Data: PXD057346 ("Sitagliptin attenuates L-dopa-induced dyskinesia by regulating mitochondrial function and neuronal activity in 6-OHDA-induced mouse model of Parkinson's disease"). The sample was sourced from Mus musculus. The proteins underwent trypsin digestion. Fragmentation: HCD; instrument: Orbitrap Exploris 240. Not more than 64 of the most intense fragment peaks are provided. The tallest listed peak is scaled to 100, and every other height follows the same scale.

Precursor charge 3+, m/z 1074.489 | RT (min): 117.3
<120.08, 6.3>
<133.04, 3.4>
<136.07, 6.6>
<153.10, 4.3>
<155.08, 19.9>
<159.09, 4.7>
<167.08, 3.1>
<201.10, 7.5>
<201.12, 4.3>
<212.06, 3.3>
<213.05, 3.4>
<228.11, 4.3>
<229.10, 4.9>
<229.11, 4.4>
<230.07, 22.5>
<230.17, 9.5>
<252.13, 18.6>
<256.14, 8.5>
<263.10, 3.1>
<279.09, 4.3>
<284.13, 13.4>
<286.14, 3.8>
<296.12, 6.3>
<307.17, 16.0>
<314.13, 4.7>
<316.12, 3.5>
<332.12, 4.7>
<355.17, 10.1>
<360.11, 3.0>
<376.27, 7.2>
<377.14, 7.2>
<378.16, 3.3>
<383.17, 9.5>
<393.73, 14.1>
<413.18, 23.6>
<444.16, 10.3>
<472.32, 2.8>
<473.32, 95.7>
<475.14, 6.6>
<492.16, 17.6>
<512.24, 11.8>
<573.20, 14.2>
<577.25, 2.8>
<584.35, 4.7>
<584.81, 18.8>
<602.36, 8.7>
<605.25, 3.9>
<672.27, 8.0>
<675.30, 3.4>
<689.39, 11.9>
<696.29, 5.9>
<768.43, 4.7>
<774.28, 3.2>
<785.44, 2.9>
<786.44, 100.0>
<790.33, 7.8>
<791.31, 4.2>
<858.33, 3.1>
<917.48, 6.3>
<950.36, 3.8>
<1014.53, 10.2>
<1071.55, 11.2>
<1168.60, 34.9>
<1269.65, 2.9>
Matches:
#1 DNFDIGEVC[Carbamidomethyl]PWEVYDLTPGPMPSEPK[TMT6plex] [99%]
Elemental formula: C142[13C]4H214N31[15N]O46S2; Bond coverage: 15 of 25; Protein match: Metabotropic glycine receptor (Gpr158, Q8C419); Taxon: Mus musculus; Residues the ladder does not order: D1-N2, G6-E7, V8-L16
Fragment matches: imm. F 120.08; imm. C(cam) 133.04; imm. Y 136.07; internal PG 155.08; imm. W 159.09; internal PM-CO 201.10; internal DI-CO 201.12; b2-H2O 212.06; b2-NH3 213.05; internal PM 229.10; internal DI 229.11; b2 230.07; whole tag 230.17; internal PGP 252.13; internal PW-CO 256.14; internal FD 263.10; internal YD 279.09; internal PW 284.13; internal DIG 286.14; internal PSE-H2O 296.12; internal PSE 314.13; internal WE 316.12; b3-NH3 360.11; y1 376.27; b3 377.14; internal VYD 378.16; internal PGPM 383.17; y5++ 393.73; internal PWE 413.18; internal C[Carbamidomethyl]PW 444.16; y2 473.32; b4-NH3 475.14; b4 492.16; internal PWEV 512.24; internal C[Carbamidomethyl]PWE 573.20; a5 577.25; y3-H2O 584.35; y9++ 584.81; y3 602.36; b5 605.25; internal PWEVY 675.30; y4 689.39; y5-H2O 768.43; b7-NH3 774.28; y5 786.44; internal PWEVYD 790.33; b7 791.31; y6 917.48; y7 1014.53; y8 1071.55; y9 1168.60; y10 1269.65